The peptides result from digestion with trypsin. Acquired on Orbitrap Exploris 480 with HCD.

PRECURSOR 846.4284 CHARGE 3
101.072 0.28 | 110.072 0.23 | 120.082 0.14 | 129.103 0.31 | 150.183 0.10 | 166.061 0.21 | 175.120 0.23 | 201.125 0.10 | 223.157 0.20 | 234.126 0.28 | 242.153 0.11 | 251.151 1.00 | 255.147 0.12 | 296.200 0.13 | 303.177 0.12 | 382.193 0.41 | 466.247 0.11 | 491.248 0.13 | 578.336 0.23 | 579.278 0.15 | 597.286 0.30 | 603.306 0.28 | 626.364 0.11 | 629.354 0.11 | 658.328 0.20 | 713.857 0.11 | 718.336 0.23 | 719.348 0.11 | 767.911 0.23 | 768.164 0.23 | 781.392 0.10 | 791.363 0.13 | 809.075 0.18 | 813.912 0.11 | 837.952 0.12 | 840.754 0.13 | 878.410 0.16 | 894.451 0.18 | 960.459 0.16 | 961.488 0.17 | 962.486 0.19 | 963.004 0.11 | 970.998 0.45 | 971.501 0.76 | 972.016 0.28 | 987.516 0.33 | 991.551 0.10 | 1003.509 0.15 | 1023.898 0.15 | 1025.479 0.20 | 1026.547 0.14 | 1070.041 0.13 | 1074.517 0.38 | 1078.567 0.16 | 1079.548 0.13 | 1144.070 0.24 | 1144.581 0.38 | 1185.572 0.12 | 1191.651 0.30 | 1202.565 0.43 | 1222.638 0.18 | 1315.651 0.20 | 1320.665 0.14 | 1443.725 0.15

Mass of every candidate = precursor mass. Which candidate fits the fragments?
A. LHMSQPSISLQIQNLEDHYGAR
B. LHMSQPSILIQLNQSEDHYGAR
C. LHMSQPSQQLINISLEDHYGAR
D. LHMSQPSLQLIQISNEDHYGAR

Choice A, LHMSQPSISLQIQNLEDHYGAR. b and y ions matched: 19 for A, 11 for B, 11 for C and 11 for D.

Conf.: 0.99
Peak annotations: 101.072 is imm. Q, 110.072 is imm. H, 175.120 is y1, 201.125 is internal SI, 223.157 is a2, 242.153 is internal LQ, 251.151 is b2, 303.177 is y3, 382.193 is b3, 466.247 is y4, 491.248 is b9 2+, 579.278 is b5-H2O, 597.286 is b5, 603.306 is y5, 658.328 is y11 2+, 718.336 is y6, 813.912 is y14-NH3 2+, 840.754 is prec-NH3 3+, 894.451 is b8, 960.459 is y8, 962.486 is y17-NH3 2+, 970.998 is y17 2+, 971.501 is y17 2+ iso1, 1070.041 is y19-NH3 2+, 1074.517 is y9, 1144.070 is y20 2+, 1144.581 is y20 2+ iso1, 1202.565 is y10, 1222.638 is b11, 1315.651 is y11, 1443.725 is y12
Further peaks fit a co-eluting peptide: EGKFAEEIVPVVIPQKKGDPVVFSQDEFPR/4 at m/z 846.96, with 791.363 is b7, 878.410 is y7, 1025.479 is y8, 1320.665 is y11